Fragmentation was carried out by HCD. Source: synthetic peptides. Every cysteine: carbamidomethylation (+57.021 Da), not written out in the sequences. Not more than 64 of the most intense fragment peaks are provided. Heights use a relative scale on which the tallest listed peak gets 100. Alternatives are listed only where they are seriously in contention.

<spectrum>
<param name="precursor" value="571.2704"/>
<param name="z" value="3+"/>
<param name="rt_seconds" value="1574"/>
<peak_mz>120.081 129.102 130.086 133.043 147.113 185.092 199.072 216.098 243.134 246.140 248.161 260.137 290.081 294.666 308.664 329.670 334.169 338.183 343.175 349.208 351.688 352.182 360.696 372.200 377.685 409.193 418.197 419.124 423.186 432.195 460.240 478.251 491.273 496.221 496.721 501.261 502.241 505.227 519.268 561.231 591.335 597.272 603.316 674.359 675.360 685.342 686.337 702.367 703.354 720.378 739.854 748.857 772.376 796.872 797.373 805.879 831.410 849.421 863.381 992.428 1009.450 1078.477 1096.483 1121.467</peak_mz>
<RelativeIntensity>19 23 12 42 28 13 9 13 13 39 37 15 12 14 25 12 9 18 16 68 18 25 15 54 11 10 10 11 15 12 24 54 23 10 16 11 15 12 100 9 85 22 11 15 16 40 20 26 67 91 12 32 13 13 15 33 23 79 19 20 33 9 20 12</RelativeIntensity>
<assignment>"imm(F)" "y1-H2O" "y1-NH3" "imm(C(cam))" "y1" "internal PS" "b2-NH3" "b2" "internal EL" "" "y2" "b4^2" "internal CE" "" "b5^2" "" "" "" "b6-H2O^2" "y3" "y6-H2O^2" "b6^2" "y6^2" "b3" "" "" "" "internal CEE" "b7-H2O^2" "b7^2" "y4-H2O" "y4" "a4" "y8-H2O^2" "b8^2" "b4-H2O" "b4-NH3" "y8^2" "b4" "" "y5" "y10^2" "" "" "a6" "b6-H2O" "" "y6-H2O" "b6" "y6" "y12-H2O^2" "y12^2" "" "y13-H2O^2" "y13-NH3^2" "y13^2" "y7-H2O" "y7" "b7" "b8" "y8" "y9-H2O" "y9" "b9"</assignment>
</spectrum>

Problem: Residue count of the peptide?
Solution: 14 residues.

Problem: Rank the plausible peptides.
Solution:
- TNRFPSCEELETTK (prob. 0.99)

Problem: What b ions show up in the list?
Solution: b2, b3, b4, b5, b6, b7, b8 and b9.

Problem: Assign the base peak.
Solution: m/z 519.268 is due to b4, that is, the first 4 residues (TNRF), charge 1+.